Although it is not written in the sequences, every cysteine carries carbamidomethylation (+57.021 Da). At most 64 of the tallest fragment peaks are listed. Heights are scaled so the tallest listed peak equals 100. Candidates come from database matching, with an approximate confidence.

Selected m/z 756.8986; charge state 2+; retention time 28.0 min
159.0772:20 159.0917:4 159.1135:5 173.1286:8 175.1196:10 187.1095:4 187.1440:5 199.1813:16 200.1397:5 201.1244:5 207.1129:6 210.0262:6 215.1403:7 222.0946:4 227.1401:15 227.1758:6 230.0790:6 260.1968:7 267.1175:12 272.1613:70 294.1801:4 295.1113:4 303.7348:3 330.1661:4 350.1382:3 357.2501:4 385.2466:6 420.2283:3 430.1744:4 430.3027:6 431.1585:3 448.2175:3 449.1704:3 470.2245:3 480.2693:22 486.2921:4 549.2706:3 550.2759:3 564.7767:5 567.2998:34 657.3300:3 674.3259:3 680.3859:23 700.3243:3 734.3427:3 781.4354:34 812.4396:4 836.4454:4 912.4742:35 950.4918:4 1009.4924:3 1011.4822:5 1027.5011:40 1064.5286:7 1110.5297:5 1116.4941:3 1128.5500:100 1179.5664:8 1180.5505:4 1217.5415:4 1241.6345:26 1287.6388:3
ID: SALITDMTISPHAR
P(correct): 0.99
Mods: none
Molecular formula: C64H109N19O21S
Theoretical neutral mass: 1511.7766 Da
Share of listed intensity explained: 74%
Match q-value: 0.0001
Neutral mass: 1511.783 Da
Order not fixed by the main ion series: S1-A2, P11-A13
Annotated peaks:
* 175.1196 = y1
* 480.2693 = y4
* 567.2998 = y5
* 680.3859 = y6
* 781.4354 = y7
* 912.4742 = y8
* 1027.5011 = y9
* 1128.5500 = y10
* 564.7767 = y10++
* 1241.6345 = y11
* 159.0772 = b2
* 272.1613 = b3
* 385.2466 = b4
* 486.2921 = b5
* 550.2759 = y5-NH3
* 1009.4924 = y9-H2O
* 1110.5297 = y10-H2O
* 357.2501 = a4
* 173.1286 = IS-CO internal
* 187.1440 = IT-CO internal
* 199.1813 = LI-CO internal
* 201.1244 = IS internal
* 215.1403 = IT internal
* 227.1758 = LI internal
* 330.1661 = ITD internal
* 449.1704 = TDMT internal

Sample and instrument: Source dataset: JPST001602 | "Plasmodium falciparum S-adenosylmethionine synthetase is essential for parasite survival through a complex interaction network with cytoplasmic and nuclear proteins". Sample conditions: organism: Plasmodium falciparum; strain: NF54; extract: streptavidin pull-down of biotinylated proteins; method: nanoLC-MS/MS Orbitrap Exploris 480 DDA positive mode. Protease for the digest: trypsin. Method used for fragmentation: HCD.